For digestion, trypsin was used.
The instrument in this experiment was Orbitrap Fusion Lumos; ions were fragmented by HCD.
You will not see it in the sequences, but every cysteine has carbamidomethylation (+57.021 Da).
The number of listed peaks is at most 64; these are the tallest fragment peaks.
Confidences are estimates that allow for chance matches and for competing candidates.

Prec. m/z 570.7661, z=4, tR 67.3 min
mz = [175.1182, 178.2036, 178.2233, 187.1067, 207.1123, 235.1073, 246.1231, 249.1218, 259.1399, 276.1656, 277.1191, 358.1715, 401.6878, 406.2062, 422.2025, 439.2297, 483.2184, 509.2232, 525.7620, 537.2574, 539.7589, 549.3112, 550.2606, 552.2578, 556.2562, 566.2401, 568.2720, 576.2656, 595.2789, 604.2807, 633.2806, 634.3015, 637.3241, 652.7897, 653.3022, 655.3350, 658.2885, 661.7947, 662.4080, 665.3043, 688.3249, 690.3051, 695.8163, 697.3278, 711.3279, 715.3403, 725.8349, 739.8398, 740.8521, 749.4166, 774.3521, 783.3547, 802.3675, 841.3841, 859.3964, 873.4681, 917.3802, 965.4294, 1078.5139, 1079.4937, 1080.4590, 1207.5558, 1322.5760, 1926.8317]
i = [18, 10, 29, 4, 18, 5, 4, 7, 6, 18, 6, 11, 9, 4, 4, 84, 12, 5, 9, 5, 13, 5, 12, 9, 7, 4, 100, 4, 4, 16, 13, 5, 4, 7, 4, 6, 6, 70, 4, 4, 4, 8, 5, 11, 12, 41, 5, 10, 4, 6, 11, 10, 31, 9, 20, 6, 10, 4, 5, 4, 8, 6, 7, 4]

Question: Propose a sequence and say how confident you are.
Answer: K(+114.04)YCVHYLEDVGSFEYTR
Match probability: 99%
Competing matches: none

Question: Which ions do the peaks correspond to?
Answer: 568.2720 = y4, 439.2297 = y3, 661.7947 = b9²⁺, 715.3403 = y5, 802.3675 = b5, 859.3964 = y7, 276.1656 = y2, 175.1182 = y1, 207.1123 = internal-SF-CO, 604.2807 = b8²⁺, 539.7589 = b7²⁺, 550.2606 = y4-H2O, 711.3279 = b10²⁺, 483.2184 = b6²⁺, 358.1715 = y5²⁺, 774.3521 = b12-H2O²⁺, 697.3278 = y5-H2O, 783.3547 = b12²⁺, 739.8398 = b11²⁺, 841.3841 = y7-H2O, 401.6878 = b5²⁺, 249.1218 = internal-FE-CO, 652.7897 = b9-H2O²⁺, 1322.5760 = b9, 259.1399 = y2-NH3, 277.1191 = internal-FE, 1207.5558 = b8, 235.1073 = internal-SF, 1078.5139 = b7, 965.4294 = b6, 595.2789 = b8-H2O²⁺, 665.3043 = b4, 422.2025 = y3-NH3, 406.2062 = b2, 566.2401 = b3

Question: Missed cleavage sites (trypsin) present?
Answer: Missed cleavages: none.